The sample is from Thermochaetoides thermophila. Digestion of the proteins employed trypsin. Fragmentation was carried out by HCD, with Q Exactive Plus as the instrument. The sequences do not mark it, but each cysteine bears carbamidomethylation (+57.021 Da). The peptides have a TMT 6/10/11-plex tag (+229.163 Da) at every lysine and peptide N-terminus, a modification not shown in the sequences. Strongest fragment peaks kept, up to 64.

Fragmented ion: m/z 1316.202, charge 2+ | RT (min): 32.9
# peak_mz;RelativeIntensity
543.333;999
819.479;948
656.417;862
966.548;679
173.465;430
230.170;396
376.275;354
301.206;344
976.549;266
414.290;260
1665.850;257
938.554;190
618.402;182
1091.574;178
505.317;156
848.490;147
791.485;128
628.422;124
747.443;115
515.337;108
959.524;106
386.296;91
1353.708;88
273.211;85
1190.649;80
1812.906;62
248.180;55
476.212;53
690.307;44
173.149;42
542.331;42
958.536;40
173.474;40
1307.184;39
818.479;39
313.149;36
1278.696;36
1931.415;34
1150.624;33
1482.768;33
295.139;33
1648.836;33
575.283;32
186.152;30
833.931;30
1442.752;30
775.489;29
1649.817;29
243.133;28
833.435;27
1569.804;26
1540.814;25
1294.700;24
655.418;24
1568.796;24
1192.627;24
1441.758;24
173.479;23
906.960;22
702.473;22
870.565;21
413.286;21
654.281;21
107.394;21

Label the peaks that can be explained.
m/z 376.275: y1+ +K
m/z 505.317: y2+ +E
m/z 618.402: y3+ +L
m/z 747.443: y4+ +E
m/z 848.490: y5+ +T
m/z 976.549: y6+ +Q
m/z 1091.574: y7+ +D
m/z 1190.649: y8+ +V
m/z 1353.708: y9+ +Y
m/z 1568.796: y11+ +SQ
m/z 1665.850: y12+ +P
m/z 833.435: y12++
m/z 1812.906: y13+ +F
m/z 906.960: y13++
m/z 301.206: b1+ +A
m/z 414.290: b2+ +I
m/z 543.333: b3+ +E
m/z 656.417: b4+ +I
m/z 819.479: b5+ +Y
m/z 966.548: b6+ +F
m/z 1150.624: b8+ +PS
m/z 1278.696: b9+ +Q
m/z 1441.758: b10+ +Y
m/z 1540.814: b11+ +V
m/z 958.536: y6-H2O+
m/z 959.524: y6-NH3+
m/z 1648.836: y12-NH3+
m/z 273.211: a1+
m/z 386.296: a2+
m/z 515.337: a3+
m/z 628.422: a4+
m/z 791.485: a5+
m/z 938.554: a6+
m/z 1307.184: p-H2O++
m/z 243.133: int(IE)
m/z 295.139: int(PSQ-H2O)
m/z 313.149: int(PSQ)
m/z 476.212: int(PSQY)
m/z 575.283: int(PSQYV)
m/z 690.307: int(PSQYVD)
m/z 230.170: cleaved tag
m/z 833.931: y12++ isotope
m/z 1442.752: b10+ isotope
m/z 1569.804: y11+ isotope

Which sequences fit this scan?
AIEIYFPSQYVDQTELEK (0.99)

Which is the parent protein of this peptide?
Hydroxymethylglutaryl-CoA synthase (CTHT_0043740, G0S8X1, Chaetomium thermophilum), residues 12 to 29.

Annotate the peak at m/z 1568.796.
The identity of the m/z 1568.796 peak is y11+: the last 11 residues (SQYVDQTELEK), charge 1+.

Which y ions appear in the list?
y1, y2, y3, y4, y5, y6, y7, y8, y9, y11, y12 and y13.